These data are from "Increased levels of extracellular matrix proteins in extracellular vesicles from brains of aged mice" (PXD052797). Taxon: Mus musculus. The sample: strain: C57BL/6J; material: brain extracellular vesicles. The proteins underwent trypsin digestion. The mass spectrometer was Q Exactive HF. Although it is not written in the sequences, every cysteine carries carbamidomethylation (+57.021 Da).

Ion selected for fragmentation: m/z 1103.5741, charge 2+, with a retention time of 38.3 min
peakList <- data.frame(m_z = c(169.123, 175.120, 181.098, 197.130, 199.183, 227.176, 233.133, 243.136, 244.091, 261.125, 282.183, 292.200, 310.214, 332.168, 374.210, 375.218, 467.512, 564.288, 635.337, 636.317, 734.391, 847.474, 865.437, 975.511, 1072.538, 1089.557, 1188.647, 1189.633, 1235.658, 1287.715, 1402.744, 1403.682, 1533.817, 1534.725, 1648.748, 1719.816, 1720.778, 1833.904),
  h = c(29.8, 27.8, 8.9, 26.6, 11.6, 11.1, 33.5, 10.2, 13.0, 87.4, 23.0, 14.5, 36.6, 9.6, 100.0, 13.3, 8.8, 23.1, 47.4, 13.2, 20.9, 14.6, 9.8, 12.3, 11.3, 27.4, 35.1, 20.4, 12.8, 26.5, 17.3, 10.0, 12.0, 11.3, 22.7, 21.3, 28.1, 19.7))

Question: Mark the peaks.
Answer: 175.120 [y1], 564.288 [y5], 734.391 [y7], 847.474 [y8], 1188.647 [y11], 1287.715 [y12], 1402.744 [y13], 261.125 [b2], 374.210 [b3], 1072.538 [y10-17], 197.130 [b2-64], 310.214 [b3-64], 233.133 [a2], 227.176 [LL internal]

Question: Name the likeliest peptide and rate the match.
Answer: M(ox)LLLADMDVVNQLVAGGQFR
Assignment confidence: near certain

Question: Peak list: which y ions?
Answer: y1, y5, y7, y8, y11, y12 and y13.

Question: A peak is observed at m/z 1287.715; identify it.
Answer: Assignment for m/z 1287.715: y12, i.e. the last 12 residues (VVNQLVAGGQFR), charge 1+.

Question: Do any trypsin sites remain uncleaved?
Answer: It has none.